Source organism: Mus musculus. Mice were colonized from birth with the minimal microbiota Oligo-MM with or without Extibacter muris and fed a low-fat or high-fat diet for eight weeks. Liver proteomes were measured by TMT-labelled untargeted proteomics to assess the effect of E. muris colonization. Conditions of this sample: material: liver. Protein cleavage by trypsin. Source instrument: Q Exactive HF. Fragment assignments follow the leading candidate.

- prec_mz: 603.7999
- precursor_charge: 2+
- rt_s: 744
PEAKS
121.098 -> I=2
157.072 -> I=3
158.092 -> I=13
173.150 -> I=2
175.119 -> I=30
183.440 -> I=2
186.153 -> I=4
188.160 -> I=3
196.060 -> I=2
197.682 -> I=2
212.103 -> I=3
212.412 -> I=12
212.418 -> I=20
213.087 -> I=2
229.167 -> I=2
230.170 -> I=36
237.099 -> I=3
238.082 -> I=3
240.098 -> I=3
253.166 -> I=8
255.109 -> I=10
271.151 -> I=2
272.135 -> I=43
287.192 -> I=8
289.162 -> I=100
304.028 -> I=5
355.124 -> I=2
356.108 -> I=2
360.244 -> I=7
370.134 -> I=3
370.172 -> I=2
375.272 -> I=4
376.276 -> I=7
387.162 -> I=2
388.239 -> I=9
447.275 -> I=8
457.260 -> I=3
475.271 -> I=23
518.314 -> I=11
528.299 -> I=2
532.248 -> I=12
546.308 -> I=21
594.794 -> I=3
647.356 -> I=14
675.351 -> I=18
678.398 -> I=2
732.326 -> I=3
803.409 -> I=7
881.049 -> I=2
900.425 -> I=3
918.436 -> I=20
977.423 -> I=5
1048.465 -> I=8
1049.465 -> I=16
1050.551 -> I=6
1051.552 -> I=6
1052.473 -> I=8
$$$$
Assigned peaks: 175.119 (y_1 +R), 289.162 (y_2 +N), 532.248 (y_4 +QD), 732.326 (y_6 +AE), 287.192 (b_1 +(tmt)-G), 388.239 (b_2 +T), 475.271 (b_3 +S), 546.308 (b_4 +A), 675.351 (b_5 +E), 803.409 (b_6 +Q), 918.436 (b_7 +D), 158.092 (y_1-NH3), 271.151 (y_2-H2O), 272.135 (y_2-NH3), 387.162 (y_3-NH3), 457.260 (b_3-H2O), 528.299 (b_4-H2O), 900.425 (b_7-H2O), 360.244 (a_2), 447.275 (a_3), 518.314 (a_4), 647.356 (a_5), 594.794 (precursor-H2O^2), 230.170 (intact tag)
Putative peptide: (tmt)-GTSAEQDNR
Reliability: very strong, 99%
PTMs: a TMT 6/10/11-plex tag on the N-terminus | Molecular formula: C44[13C]4H80N15[15N]O20 | Theoretical neutral mass: 1205.5839 Da | Error: +1.1 ppm | Backbone bonds with an ion: 8 of 8 | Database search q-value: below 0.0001 | Species: Mus musculus | Neutral mass: 1205.585 Da | Order taken from the database: none